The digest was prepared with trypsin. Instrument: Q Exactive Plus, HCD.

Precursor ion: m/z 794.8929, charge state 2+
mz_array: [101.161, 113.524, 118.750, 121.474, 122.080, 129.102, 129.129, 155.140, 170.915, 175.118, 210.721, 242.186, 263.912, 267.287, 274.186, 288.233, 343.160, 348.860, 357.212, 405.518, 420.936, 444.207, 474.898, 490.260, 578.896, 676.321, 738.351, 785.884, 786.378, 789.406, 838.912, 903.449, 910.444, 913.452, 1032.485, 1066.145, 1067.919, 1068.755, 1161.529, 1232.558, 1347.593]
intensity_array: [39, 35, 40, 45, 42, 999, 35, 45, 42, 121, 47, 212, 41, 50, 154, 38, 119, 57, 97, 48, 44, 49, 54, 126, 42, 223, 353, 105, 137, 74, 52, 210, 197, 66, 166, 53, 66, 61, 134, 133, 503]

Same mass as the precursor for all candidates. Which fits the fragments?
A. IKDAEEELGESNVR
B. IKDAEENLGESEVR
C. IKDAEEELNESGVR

B, that is, IKDAEENLGESEVR.

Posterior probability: 99%
Peak assignments: y12 = 1347.593, y13^2 = 738.351, y6 = 676.321, b2 = 242.186, y8 = 903.449, y9 = 1032.485, y2 = 274.186, prec-NH3^2 = 786.378, y10 = 1161.529, y11 = 1232.558, y4 = 490.260, y1 = 175.118, prec-H2O^2 = 785.884, b3 = 357.212, y7 = 789.406, b8 = 913.452, internal-KDAE = 444.207